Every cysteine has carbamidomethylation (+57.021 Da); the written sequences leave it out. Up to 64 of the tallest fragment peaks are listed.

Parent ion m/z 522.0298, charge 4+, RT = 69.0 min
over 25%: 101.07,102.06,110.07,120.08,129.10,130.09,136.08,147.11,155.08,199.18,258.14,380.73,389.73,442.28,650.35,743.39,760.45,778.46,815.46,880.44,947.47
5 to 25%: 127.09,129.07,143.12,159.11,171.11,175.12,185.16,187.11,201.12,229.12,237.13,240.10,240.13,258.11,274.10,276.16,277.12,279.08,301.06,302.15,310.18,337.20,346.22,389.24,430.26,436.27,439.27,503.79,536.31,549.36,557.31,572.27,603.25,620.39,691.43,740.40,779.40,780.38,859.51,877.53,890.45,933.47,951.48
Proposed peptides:
1. KAHVLAASVEQATENFLEK: 70%
2. KAHVLAASVEQATQ(deam)NFLEK: 20%
Different peptides fit this precursor.
Neutral mass: 2084.090 Da
Marked peaks (first sequence):
imm. F: 120.08
imm. E: 102.06
y1-H2O: 129.10
imm. Q: 101.07
y1: 147.11
b8 2+: 389.73
y7: 880.44
b8-H2O 2+: 380.73
b8: 778.46
y5: 650.35
b8-H2O: 760.45
y2-H2O: 258.14
y1-NH3: 130.09
imm. H: 110.07
b4: 436.27
int SV-CO: 159.11
y2: 276.16
int VE-CO: 201.12
b10 2+: 503.79
y8: 951.48
y3: 389.24
b9-H2O 2+: 430.26
b9 2+: 439.27
int EQ-H2O: 240.10
int VE: 229.12
b9: 877.53
b7: 691.43
int SV: 187.11
b3: 337.20
b6: 620.39
y4: 536.31
b9-H2O: 859.51
y8-H2O: 933.47
b7 2+: 346.22
b5: 549.36
int HV: 237.13
int EQ: 258.11
Probably co-isolated: PGFWDPIGR/2 at m/z 522.77, with b2 155.08, y1 175.12, b3 302.15, y4 442.28, y5 557.31, b5 603.25, y6 743.39, y7 890.45, y8 947.47

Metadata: The material is from Homo sapiens. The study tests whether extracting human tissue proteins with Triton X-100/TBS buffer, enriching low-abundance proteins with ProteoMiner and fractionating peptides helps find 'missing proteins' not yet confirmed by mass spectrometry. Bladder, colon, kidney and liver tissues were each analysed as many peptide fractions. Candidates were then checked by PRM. Sample conditions: material: liver tissue; method: LC-MS/MS, Q Exactive HF. Digestion protease: trypsin. Fragmentation = HCD.